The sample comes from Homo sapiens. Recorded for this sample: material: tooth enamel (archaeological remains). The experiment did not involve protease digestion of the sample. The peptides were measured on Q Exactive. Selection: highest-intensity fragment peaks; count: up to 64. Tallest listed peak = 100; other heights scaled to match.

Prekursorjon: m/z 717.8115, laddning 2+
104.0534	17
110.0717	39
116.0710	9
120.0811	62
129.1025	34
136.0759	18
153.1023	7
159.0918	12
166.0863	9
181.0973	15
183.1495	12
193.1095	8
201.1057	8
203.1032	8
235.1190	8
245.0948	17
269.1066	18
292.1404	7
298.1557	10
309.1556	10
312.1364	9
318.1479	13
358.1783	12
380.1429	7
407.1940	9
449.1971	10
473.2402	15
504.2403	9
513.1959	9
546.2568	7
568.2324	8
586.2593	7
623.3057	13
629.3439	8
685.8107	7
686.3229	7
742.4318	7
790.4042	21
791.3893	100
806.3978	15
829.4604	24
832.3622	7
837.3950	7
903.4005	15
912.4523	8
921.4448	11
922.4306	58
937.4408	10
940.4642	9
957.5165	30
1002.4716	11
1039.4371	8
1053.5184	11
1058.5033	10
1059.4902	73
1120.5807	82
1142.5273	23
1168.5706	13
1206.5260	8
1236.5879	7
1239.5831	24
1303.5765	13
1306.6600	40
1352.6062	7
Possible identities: {"MPM[Oxidation]HMPRMPGFS": "leaning, 80%", "M[Oxidation]PMHMPRMPGFS": "doubtful, 20%"}
Too few site-determining ions to place the modification firmly.
Protein match: Enamelin (ENAM, Q9NRM1)
Observed mass: 1433.608 Da
What each peak is for the leading candidate: y4 = 407.1940 | y7 +PRM = 791.3893 | y8 +M = 922.4306 | y9 +H = 1059.4902 | y10 +M[Oxidation] = 1206.5260 | y11 +P = 1303.5765 | b4 = 513.1959 | b7²⁺ +MPR = 449.1971 | y10-CH4SO = 1142.5273 | y11-CH4SO = 1239.5831 | b3-CH4SO = 312.1364 | a2 = 201.1057 | parent-CH4SO²⁺ = 685.8107 | immonium M = 104.0534 | immonium H = 110.0717 | immonium F = 120.0811